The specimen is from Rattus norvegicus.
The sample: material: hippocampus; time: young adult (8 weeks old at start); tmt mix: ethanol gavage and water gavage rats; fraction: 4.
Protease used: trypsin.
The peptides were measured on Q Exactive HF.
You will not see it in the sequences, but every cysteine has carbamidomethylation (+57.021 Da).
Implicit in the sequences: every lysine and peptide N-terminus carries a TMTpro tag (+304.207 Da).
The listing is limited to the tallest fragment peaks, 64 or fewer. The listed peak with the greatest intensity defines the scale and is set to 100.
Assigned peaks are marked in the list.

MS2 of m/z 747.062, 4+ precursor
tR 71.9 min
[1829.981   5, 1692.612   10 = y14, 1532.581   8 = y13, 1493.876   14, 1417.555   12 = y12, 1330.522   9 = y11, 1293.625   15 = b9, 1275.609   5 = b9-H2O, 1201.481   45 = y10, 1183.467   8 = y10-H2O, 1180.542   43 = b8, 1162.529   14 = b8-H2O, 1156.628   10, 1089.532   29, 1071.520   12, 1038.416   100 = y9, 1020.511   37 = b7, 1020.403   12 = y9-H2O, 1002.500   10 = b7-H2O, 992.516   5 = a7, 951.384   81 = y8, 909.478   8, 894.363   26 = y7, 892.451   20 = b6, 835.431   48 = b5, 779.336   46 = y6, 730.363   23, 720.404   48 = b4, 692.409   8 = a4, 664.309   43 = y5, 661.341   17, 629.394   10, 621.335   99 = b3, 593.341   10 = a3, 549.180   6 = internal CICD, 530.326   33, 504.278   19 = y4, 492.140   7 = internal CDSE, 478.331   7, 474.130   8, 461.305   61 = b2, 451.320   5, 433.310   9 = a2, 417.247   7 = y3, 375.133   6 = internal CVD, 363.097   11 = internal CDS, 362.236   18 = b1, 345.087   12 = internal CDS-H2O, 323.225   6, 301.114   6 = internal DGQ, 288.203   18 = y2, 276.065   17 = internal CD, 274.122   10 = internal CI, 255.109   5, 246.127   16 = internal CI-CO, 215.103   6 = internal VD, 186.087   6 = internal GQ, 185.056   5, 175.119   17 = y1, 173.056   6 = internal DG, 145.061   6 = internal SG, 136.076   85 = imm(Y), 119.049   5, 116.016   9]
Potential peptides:
  GVCVDGQCICDSEYSGDDCSELR (confident)
Calculated mass: 2984.2217 Da; Cleavages seen: 22 of 22; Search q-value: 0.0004; Neutral mass: 2984.219 Da; Order taken from the database: none